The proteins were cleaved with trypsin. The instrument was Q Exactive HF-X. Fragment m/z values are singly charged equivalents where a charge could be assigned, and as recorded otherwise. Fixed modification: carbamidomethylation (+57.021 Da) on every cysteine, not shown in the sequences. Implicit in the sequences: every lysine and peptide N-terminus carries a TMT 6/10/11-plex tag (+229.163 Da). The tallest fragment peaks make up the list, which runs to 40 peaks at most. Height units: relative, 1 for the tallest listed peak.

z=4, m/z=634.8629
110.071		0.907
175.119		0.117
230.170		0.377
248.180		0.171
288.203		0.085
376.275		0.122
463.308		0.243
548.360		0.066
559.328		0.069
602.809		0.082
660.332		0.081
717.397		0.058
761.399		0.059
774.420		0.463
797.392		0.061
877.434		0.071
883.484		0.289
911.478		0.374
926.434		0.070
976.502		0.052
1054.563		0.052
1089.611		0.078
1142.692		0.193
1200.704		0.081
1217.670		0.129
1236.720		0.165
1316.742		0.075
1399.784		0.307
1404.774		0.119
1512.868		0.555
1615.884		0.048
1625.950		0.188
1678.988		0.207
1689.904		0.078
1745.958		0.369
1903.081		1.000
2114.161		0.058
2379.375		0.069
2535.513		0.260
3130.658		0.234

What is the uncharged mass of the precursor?
That works out to 2535.422 Da: (m/z − 1.00728) × 4.

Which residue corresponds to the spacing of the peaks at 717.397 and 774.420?
The separation is 57.023, consistent with glycine (G) at residue mass 57.021.

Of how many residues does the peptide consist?
17 amino acid residues.

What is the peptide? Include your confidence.
  ITDSAGHILYSKEDATK [99%]

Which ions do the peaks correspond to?
110.07 Imm-H, 230.17 cleaved tag, 376.28 y1, 548.36 y3, 559.33 b3, 717.40 b5, 774.42 b6, 883.48 a7, 911.48 b7, 1236.72 y7, 1399.78 y8, 1512.87 y9, 1625.95 y10

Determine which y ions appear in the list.
y1, y3, y7, y8, y9 and y10.

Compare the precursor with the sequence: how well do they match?
By calculation the m/z is 634.8611, which means an error of +2.8 ppm.

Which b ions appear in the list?
b3, b5, b6 and b7.

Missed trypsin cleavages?
After K12; 1 in total.